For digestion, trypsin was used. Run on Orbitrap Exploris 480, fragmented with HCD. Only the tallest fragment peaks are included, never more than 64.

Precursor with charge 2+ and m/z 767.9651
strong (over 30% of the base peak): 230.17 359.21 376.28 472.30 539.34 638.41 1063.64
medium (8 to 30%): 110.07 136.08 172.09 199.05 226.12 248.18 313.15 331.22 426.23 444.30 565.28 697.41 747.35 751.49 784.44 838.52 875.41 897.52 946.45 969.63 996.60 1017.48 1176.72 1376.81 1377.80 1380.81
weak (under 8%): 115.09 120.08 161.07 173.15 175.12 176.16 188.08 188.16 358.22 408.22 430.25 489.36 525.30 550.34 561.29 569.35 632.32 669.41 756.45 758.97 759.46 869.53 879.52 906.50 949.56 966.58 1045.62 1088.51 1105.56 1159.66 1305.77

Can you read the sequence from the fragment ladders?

At charge 2+, a precursor m/z of 767.9651 gives a neutral mass of 1533.916 Da.

y ions, from the C-terminus, starting at water plus a proton (19.018):
y1 376.28: +357.26 = K(+229.16)
y2 539.34: +163.06 = Y
y3 638.41: +99.07 = V
y4 751.49: +113.08 = L/I
y5 838.52: +87.03 = S
y6 966.58: +128.06 = Q
y7 1063.64: +97.06 = P
y8 1176.72: +113.08 = L/I
From the final y ion to the whole peptide (MH+): 358.20 = E with the terminal +229.16

b fragments, read from the N-terminus, starting with one proton (1.007):
b1 359.21: +358.20 = E with the terminal +229.16
b2 472.30: +113.09 = L/I
b3 569.35: +97.05 = P
b4 697.41: +128.06 = Q
b5 784.44: +87.03 = S
b6 897.52: +113.08 = L/I
b7 996.60: +99.08 = V
b8 1159.66: +163.06 = Y
What is left from the last b ion to MH+ less water: 357.25 = K(+229.16)

It matches [TMT6plex]-ELPQSIVYK[TMT6plex], which is 1533.917 Da by calculation. The ladders do not distinguish L from I.

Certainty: 0.99
Identified fragments: imm. Y (136.08) | internal-PQ (226.12) | whole tag (230.17) | internal-PQS (313.15) | a1 (331.22) | b1 (359.21) | y1 (376.28) | internal-LPQS (426.23) | a2 (444.30) | b2 (472.30) | y2 (539.34) | b3 (569.35) | y3 (638.41) | a4 (669.41) | b4 (697.41) | y4 (751.49) | a5 (756.45) | prec-NH3(2+) (759.46) | b5 (784.44) | y5 (838.52) | a6 (869.53) | b6-H2O (879.52) | b6 (897.52) | y6-NH3 (949.56) | y6 (966.58) | b7 (996.60) | y7-H2O (1045.62) | y7 (1063.64) | b8 (1159.66) | y8 (1176.72)